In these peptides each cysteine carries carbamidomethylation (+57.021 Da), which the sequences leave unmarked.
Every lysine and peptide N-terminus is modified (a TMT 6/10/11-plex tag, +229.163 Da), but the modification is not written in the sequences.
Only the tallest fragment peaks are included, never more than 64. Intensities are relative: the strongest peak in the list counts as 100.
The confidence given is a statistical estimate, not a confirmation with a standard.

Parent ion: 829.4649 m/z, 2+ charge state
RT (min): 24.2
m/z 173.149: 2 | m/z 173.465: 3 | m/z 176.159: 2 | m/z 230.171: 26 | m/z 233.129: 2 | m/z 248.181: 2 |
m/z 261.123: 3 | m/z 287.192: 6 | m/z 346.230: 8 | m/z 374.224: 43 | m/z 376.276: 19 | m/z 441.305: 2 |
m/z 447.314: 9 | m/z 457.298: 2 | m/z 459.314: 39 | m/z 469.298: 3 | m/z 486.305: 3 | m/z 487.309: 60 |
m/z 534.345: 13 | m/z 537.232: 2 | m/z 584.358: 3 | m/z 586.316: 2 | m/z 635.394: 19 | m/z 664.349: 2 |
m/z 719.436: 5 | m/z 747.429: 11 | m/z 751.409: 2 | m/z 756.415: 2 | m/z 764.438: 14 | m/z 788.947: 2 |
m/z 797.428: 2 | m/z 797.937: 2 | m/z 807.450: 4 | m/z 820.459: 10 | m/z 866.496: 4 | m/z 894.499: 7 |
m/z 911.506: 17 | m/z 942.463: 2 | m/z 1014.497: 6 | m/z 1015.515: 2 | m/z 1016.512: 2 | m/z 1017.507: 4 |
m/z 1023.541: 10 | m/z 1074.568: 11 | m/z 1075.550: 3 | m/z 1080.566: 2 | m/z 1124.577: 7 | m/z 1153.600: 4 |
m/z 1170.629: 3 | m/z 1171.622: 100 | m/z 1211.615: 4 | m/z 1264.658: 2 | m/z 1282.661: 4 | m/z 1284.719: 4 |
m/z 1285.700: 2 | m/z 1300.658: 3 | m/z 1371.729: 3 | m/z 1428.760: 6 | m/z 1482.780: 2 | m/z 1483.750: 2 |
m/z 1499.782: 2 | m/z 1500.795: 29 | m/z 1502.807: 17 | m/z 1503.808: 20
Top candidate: GSIPYFETSAK 0.99
Protein match: GTP-binding protein YPTC5 (YPTC5, Q39573); Protein positions: 150-160; Organism: Chlamydomonas reinhardtii; Observed mass: 1656.915 Da; Stretches of unproven order: none
Matched peaks:
- 230.17: cleaved tag
- 233.13: int. PY-CO
- 261.12: int. PY
- 287.19: b1
- 346.23: a2
- 374.22: b2
- 376.28: y1
- 447.31: y2
- 459.31: a3
- 469.30: b3-H2O
- 487.31: b3
- 534.35: y3
- 537.23: int. PYFE
- 584.36: b4
- 586.32: y8^2
- 635.39: y4
- 747.43: b5
- 764.44: y5
- 820.46: precursor-H2O^2
- 866.50: a6
- 894.50: b6
- 911.51: y6
- 1023.54: b7
- 1074.57: y7
- 1124.58: b8
- 1153.60: y8-H2O
- 1171.62: y8
- 1211.62: b9
- 1264.66: b10-H2O
- 1282.66: b10
- 1284.72: y9
- 1371.73: y10

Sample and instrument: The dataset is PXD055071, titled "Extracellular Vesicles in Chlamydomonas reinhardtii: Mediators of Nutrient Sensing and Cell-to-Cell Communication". The specimen is from Chlamydomonas reinhardtii. Experimental condition: material: extracellular vesicles from culture medium. Proteins were proteolysed with trypsin. Fragmentation was carried out by HCD, with Orbitrap Fusion as the instrument.